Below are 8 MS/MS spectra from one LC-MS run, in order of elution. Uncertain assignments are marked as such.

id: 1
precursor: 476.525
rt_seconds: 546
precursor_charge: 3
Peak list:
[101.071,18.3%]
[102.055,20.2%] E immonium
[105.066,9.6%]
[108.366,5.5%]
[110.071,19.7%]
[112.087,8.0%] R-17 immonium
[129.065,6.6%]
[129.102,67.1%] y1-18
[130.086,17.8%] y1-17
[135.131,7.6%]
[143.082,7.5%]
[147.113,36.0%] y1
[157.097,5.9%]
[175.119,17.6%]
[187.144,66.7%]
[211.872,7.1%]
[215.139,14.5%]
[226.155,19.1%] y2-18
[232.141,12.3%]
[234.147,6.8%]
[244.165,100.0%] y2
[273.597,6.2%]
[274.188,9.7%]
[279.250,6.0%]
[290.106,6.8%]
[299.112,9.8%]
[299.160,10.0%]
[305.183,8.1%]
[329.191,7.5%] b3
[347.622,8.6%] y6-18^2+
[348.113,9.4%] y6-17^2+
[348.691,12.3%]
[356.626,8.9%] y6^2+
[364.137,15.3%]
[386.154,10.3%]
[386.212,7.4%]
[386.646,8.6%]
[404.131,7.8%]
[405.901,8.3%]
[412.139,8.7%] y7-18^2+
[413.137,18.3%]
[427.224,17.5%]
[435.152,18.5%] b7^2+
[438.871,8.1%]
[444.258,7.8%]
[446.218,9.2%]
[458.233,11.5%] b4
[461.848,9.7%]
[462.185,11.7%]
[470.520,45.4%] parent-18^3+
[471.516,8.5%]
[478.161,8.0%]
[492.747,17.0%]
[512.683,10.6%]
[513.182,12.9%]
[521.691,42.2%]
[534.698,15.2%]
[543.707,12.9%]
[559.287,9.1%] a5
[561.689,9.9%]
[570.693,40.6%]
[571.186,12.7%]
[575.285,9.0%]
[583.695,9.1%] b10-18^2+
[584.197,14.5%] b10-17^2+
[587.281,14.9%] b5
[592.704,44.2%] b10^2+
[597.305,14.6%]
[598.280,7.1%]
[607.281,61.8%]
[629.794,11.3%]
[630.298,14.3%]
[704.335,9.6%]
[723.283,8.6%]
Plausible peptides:
1. RTAEEEDEADPK with a calcium ion in place of two protons (+37.947 Da) (unlocalised) - very likely, 90%
Protein's organism: Mus musculus
Precursor neutral mass: 1426.553 Da

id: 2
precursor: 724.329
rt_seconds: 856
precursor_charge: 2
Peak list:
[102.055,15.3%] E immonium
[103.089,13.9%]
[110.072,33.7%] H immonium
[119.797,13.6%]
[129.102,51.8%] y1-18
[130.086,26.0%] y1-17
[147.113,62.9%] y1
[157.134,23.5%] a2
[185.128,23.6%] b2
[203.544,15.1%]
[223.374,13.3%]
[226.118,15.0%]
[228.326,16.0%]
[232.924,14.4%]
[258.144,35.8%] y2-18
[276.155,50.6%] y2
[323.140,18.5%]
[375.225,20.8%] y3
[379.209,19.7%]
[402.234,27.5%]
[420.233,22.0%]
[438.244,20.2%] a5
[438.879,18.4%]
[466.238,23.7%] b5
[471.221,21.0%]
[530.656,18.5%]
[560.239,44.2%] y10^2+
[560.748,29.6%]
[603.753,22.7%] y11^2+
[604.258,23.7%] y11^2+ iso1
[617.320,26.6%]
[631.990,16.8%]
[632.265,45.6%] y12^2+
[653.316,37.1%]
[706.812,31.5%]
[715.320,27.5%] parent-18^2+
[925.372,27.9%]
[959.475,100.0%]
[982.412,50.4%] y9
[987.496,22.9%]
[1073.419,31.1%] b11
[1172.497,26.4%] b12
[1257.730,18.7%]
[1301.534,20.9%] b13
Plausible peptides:
1. ALGSHGSC[+57.0215]SSEVEK - near certain, 99%
PTMs: carbamidomethylation on C8
Theoretical neutral mass: 1446.6409 Da
Protein's organism: Mus musculus
Precursor neutral mass: 1446.643 Da
Cleavage: one end was not made by the enzyme

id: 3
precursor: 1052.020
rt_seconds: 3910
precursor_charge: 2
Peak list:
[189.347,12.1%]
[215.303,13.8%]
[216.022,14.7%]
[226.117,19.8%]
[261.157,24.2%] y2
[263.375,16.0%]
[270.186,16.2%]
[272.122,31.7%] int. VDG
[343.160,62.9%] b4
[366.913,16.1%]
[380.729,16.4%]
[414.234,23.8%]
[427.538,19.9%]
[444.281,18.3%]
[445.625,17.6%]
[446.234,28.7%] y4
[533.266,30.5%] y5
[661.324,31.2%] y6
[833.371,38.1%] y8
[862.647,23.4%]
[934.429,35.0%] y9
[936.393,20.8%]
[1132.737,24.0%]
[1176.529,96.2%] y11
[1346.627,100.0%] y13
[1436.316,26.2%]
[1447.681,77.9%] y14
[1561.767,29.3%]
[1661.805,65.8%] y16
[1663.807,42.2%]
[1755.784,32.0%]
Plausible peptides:
1. AVDGVTLTGINQTGDQSGQNK - near certain, 99%
PTMs: none
Theoretical neutral mass: 2102.0240 Da
Protein's organism: Mus musculus
Precursor neutral mass: 2102.025 Da

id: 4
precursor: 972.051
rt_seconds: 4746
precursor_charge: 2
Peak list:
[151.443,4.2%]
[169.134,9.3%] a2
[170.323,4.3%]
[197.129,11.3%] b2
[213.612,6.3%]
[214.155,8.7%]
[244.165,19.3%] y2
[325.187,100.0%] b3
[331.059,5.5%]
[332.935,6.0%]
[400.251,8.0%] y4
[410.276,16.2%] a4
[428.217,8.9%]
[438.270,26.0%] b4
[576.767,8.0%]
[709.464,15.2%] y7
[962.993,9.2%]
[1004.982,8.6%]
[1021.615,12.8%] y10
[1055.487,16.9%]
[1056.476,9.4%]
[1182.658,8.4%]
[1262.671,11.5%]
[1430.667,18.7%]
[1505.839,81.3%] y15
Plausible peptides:
1. PVQIPATSQPSQPVLGVPK - very likely, 90%
PTMs: none
Theoretical neutral mass: 1942.0888 Da
Protein's organism: Mus musculus
Precursor neutral mass: 1942.087 Da

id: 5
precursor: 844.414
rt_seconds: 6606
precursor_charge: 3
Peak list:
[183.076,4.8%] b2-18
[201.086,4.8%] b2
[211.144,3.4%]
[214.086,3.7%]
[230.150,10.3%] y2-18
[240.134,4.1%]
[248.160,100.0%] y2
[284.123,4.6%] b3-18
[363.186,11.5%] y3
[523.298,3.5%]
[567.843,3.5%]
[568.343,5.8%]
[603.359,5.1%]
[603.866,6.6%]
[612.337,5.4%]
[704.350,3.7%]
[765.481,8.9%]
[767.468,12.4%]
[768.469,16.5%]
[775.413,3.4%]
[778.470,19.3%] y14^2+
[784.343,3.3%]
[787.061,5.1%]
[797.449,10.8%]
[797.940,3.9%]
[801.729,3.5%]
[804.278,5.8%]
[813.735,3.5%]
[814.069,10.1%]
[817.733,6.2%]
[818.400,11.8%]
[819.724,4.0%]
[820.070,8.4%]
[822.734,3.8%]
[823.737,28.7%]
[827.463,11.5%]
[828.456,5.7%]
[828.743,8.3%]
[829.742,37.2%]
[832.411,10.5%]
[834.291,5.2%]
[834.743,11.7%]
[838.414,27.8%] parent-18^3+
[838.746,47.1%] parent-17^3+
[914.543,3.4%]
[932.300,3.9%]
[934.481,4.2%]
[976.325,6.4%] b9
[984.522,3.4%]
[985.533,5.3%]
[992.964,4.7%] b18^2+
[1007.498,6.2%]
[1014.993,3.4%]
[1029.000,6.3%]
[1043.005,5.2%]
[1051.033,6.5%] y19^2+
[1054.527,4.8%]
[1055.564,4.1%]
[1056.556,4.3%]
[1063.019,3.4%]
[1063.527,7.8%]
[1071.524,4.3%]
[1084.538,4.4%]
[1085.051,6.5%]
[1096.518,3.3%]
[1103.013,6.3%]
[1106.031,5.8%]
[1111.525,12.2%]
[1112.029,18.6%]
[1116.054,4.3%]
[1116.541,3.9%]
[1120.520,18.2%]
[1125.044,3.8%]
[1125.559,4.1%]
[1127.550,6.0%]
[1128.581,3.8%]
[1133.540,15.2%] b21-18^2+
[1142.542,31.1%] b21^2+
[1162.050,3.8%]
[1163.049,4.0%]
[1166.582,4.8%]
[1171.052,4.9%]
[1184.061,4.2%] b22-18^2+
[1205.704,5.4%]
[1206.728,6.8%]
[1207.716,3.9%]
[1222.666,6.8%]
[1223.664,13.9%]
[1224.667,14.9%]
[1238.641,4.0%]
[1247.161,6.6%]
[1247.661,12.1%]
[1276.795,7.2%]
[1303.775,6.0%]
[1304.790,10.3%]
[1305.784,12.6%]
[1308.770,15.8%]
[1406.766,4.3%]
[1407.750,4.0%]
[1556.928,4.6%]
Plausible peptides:
1. EATESFASDPILYRPVAVALDTK plus a calcium ion in place of two protons (+37.947 Da), site not determined - toss-up, 40%
Precursor neutral mass: 2530.220 Da

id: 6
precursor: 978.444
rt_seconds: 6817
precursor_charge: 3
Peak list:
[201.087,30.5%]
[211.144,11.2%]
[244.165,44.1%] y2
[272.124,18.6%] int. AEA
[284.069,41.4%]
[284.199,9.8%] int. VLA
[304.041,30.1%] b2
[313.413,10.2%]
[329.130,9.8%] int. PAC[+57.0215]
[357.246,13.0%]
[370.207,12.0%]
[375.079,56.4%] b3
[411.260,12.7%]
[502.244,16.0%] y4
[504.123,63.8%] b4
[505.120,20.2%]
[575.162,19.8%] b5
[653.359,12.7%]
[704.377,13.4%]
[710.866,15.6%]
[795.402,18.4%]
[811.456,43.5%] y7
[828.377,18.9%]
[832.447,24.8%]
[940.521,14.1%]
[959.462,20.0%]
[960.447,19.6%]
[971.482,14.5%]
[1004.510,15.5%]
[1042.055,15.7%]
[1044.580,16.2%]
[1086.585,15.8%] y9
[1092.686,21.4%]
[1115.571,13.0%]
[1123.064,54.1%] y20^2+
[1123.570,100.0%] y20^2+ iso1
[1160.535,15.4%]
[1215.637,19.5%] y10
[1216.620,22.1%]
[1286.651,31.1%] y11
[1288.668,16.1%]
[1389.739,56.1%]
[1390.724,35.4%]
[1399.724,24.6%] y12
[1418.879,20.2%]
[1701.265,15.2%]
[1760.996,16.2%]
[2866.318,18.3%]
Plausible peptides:
1. C[+39.9949]C[+57.0215]AEANPPAC[+57.0215]YGTVLAEFQPLVEEPK - toss-up, 40%
Precursor neutral mass: 2932.310 Da

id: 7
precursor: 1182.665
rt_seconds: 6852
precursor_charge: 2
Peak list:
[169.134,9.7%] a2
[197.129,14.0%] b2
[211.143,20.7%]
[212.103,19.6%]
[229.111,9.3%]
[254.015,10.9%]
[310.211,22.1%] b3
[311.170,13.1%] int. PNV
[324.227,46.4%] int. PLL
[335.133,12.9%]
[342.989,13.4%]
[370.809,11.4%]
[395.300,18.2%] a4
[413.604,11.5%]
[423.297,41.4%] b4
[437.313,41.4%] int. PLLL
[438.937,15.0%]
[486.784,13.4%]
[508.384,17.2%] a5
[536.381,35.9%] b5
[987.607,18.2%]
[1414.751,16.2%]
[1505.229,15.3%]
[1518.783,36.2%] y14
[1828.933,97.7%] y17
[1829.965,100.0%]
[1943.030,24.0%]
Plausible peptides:
1. VPLLLPNVSALESQIEMGNIVK - toss-up, 60%
Precursor neutral mass: 2363.315 Da

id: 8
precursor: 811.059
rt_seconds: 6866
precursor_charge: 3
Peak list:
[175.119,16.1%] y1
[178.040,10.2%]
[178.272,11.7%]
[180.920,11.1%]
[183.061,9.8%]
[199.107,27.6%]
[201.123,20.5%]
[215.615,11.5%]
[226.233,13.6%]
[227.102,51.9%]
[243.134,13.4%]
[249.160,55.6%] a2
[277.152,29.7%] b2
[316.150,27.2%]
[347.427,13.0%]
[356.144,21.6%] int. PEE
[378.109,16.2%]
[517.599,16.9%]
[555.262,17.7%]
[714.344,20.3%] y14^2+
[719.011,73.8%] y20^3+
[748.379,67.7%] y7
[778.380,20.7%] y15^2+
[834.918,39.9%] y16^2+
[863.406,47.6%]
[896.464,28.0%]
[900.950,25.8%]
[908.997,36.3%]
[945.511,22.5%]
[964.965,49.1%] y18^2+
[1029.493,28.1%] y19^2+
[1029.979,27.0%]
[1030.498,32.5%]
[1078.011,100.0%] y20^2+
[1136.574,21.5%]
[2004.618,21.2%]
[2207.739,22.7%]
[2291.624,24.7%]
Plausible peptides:
1. IYPEEMIQTGISAIDGMNSIAR, carrying a sodium ion in place of a proton (+21.982 Da) at an undetermined site - toss-up, 40%
Precursor neutral mass: 2430.155 Da

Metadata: Source organism: Mus musculus. Sample details: material: retina; genotype: wild type; health: healthy; time: postnatal day 38; setting: dark rearing to postnatal day 28, then cyclic light rearing for 9 days; sex: male. Peptides were produced with trypsin as the protease. MS instrument: Q Exactive | fragmentation: HCD.